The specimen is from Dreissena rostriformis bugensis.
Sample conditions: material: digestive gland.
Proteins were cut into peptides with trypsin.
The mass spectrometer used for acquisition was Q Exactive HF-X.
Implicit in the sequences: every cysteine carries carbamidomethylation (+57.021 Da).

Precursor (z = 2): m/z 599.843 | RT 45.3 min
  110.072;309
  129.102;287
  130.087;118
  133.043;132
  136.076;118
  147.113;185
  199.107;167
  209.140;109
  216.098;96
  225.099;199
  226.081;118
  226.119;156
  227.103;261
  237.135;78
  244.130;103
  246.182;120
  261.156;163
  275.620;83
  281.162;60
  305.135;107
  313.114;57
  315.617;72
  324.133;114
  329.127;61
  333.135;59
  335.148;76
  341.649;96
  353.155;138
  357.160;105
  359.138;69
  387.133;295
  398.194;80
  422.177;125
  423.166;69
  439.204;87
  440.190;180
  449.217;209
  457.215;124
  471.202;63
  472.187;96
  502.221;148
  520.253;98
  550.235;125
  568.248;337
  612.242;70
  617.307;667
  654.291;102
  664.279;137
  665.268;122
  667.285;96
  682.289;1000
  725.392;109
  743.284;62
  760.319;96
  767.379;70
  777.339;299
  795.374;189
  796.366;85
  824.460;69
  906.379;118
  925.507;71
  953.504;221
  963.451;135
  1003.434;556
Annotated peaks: y1 +K at 147.113, y2 +V at 246.182, b7 at 725.392, b8 +V at 824.460, b9 +E at 953.504, y1-H2O at 129.102, y1-NH3 at 130.087, a9 at 925.507
Candidate: TRPLGAEVEVK - 90%
Elemental formula: C52H91N15O17 | Calculated mass: 1197.6717 Da | Backbone bonds with an ion: 4 of 10 | Precursor neutral mass: 1197.671 Da